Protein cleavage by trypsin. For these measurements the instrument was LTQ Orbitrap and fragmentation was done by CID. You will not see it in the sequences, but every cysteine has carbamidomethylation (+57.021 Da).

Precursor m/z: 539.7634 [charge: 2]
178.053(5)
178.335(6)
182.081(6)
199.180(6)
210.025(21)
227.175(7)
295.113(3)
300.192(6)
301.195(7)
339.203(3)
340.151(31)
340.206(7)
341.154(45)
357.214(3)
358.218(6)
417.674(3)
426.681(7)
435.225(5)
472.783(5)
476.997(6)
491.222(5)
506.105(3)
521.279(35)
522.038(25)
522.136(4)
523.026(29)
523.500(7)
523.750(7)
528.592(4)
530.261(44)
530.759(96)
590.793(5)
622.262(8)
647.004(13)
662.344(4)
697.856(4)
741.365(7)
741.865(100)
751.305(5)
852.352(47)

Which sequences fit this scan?
ILTEMNSDR [99%]

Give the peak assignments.
491.222 y4, 622.262 y5, 751.305 y6, 852.352 y7, 426.681 y7^2, 227.175 b2, 417.674 y7-H2O^2, 199.180 a2, 530.759 precursor-H2O^2

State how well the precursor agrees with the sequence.
The computed m/z is 539.7635; the error is therefore -0.2 ppm.

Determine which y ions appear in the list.
y4, y5, y6 and y7.

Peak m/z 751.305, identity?
The peak at m/z 751.305 comes from y6, that is, the last 6 residues (EMNSDR), charge 1+.